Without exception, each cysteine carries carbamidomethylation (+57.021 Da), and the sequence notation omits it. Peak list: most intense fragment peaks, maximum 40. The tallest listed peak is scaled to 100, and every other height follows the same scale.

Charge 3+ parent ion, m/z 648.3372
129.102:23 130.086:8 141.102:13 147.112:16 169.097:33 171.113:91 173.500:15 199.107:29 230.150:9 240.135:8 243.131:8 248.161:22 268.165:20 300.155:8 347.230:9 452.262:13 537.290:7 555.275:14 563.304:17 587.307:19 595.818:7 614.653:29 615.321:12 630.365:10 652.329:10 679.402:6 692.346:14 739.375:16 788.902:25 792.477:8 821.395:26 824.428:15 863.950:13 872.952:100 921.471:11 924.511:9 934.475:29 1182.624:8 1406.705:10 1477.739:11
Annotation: [(872.952, "y(16)++"), (171.113, "a(2)"), (169.097, "int(PA)"), (934.475, "y(8)"), (199.107, "b(2)"), (614.653, "y(17)+++"), (821.395, "y(7)"), (788.902, "y(14)++"), (129.102, "y(1)-H2O"), (248.161, "y(2)"), (268.165, "a(3)"), (587.307, "y(10)-NH3++"), (563.304, "y(5)"), (147.112, "y(1)"), (739.375, "y(13)++"), (824.428, "y(15)++"), (692.346, "y(6)"), (555.275, "int(PAVATD)"), (141.102, "int(PA-CO)"), (863.950, "y(16)-H2O++"), (1477.739, "y(13)"), (921.471, "y(17)++"), (1406.705, "y(12)"), (230.150, "y(2)-H2O"), (347.230, "y(3)"), (130.086, "y(1)-NH3"), (595.818, "y(10)++")]
First choice: TPPAVATDQKLEESEVTK [confident, 99%]
Precursor mass error: +0.1 ppm | Organism: Mus musculus | Observed mass: 1941.990 Da | Order taken from the database: T7-D8, Q9-K10, S14-E15

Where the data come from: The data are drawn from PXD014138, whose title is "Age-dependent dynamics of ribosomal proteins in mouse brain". The sample comes from Mus musculus. Sample conditions: strain: CD-1 IGS. Peptides were generated by digestion with trypsin. The experiment used Orbitrap Fusion as its mass spectrometer.